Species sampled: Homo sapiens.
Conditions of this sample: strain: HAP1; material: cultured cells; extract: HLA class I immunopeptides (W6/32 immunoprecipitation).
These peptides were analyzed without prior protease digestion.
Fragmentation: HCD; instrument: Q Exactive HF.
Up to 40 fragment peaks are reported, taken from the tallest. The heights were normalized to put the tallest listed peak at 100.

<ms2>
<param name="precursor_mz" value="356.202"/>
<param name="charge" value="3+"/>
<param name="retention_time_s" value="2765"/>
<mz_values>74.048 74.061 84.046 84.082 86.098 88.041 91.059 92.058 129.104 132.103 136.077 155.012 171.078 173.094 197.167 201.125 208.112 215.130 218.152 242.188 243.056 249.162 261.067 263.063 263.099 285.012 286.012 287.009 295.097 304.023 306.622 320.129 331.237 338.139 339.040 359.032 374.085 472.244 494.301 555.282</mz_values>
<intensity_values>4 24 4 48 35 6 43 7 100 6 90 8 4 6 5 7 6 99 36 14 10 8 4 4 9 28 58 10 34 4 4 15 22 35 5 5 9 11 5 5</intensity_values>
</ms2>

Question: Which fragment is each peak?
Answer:
y(2)	218.152
y(3)	331.237
y(4)	494.301
b(2)	242.188
b(4)	472.244
y(2)-NH3	201.125
b(5)-H2O	555.282
imm. T	74.061
imm. K-NH3	84.082
imm. L/I	86.098
imm. D	88.041
imm. Y	136.077

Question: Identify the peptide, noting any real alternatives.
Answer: KLDDTYIKA, probability 99%

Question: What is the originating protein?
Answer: DnaJ homolog subfamily C member 7 (DNAJC7, Q99615), residues 322 to 330.